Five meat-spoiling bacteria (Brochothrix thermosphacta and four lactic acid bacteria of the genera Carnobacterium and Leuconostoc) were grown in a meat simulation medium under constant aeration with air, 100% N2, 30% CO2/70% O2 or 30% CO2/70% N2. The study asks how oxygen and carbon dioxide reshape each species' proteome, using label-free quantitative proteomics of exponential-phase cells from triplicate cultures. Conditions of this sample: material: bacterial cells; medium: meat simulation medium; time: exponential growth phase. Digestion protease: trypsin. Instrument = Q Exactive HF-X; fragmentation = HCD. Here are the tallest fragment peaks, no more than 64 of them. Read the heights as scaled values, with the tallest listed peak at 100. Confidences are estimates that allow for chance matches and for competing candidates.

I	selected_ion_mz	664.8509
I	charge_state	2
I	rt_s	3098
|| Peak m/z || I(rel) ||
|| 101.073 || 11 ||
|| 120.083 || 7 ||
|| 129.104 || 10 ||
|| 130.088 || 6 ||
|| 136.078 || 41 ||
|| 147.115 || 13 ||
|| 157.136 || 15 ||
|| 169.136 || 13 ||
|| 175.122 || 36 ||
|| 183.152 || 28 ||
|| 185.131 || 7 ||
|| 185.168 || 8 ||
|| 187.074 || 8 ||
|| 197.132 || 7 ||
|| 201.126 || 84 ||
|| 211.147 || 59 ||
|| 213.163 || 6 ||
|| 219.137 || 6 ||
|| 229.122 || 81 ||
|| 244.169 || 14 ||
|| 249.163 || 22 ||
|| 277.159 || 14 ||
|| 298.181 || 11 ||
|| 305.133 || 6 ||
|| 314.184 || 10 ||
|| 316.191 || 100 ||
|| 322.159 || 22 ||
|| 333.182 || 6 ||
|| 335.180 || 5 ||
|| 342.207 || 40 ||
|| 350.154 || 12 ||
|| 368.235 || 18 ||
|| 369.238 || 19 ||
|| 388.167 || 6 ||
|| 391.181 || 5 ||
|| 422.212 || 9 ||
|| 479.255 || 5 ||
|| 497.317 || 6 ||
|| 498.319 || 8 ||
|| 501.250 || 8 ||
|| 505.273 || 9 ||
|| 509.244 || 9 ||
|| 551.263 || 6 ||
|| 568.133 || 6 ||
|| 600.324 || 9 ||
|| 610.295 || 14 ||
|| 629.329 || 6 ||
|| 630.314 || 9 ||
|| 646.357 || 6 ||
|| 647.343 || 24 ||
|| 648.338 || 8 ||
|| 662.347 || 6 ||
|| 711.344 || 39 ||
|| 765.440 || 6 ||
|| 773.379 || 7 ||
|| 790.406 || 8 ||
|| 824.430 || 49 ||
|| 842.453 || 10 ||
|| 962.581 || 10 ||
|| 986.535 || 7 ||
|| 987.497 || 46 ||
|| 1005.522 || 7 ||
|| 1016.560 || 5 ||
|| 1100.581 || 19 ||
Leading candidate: DILYLTTSSGMK, very high
Molecular formula: C58H97N13O20S | Precursor error: +13.5 ppm | Matched intensity: 56% | Protein's organism: Brochothrix thermosphacta | Precursor neutral mass: 1327.687 Da | Residues the ladder does not order: D1-I2, G10-M11
Fragment ions: 147.115 is y1, 335.180 is y3, 422.212 is y4, 509.244 is y5, 610.295 is y6, 711.344 is y7, 824.430 is y8, 987.497 is y9, 1100.581 is y10, 229.122 is b2, 342.207 is b3, 505.273 is b4, 129.104 is y1-H2O, 130.088 is y1-NH3, 201.126 is a2, 249.163 is int. LY-CO, 277.159 is int. LY, 298.181 is int. LTT-H2O, 316.191 is int. LTT, 479.255 is int. YLTT, 136.078 is immonium Y